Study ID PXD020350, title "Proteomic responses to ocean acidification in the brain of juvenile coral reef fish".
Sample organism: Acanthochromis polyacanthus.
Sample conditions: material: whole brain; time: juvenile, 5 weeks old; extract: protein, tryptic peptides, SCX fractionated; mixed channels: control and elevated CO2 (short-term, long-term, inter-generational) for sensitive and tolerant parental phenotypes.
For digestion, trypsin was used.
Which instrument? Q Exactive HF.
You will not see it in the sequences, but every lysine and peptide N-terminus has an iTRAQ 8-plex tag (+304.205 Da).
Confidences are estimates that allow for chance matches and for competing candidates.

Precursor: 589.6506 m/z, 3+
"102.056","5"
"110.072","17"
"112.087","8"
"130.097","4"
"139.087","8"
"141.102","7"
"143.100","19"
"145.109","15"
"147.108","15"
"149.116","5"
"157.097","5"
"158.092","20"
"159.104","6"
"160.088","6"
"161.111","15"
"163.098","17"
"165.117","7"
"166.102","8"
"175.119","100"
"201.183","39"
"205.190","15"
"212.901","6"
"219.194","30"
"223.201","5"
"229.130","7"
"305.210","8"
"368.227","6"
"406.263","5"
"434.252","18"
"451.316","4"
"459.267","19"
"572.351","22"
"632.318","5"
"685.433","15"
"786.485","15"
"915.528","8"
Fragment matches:
175.119	y1 +R
459.267	y4 +NVA
572.351	y5 +I
685.433	y6 +L
786.485	y7 +T
915.528	y8 +E
434.252	b1 +E
158.092	y1-NH3
229.130	y2-NH3
632.318	b3-CH4SO
406.263	a1
102.056	immonium E
112.087	immonium R-NH3
305.210	tag ion
Leading candidate: EM(ox)DRETLINVAR
Assignment confidence: confident
Chemical formula: C66[13C]7H127N22[15N]O25S; Backbone bonds with an ion: 7 of 11